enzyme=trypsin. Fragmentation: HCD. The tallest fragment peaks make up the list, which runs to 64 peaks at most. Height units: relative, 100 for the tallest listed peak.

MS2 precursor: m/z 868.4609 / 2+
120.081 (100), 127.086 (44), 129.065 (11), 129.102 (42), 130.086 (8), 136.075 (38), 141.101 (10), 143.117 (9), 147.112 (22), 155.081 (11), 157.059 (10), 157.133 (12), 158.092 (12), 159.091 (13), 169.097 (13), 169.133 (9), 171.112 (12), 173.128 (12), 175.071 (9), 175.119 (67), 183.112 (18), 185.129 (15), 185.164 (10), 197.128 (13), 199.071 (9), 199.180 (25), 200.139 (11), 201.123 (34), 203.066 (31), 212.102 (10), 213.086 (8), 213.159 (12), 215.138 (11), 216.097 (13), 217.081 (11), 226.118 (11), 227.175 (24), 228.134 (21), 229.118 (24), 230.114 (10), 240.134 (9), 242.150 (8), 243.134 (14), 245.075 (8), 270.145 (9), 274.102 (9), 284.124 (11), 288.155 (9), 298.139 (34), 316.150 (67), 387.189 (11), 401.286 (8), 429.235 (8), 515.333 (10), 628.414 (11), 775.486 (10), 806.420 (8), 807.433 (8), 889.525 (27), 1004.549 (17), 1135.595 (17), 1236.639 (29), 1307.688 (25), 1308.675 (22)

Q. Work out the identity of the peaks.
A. F immonium at 120.08, int. LA-CO at 157.13, y1-NH3 at 158.09, a2 at 175.07, y1 at 175.12, int. LA at 185.13, int. IL-CO at 199.18, int. LN-CO at 200.14, int. DI-CO at 201.12, b2 at 203.07, int. IL at 227.18, int. LN at 228.13, int. DI at 229.12, a3 at 288.16, b3-H2O at 298.14, b3 at 316.15, y3 at 401.29, b4 at 429.24, y4 at 515.33, y5 at 628.41, y6 at 775.49, y7 at 889.53, y8 at 1004.55, y9 at 1135.60, y10 at 1236.64, y11 at 1307.69

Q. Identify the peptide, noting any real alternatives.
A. SDILATMDNFLNLLR (strong)

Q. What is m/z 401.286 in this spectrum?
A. m/z: 401.286 | Ion: y3 | Description: the last 3 residues (LLR), charge 1+

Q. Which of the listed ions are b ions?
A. b2, b3 and b4.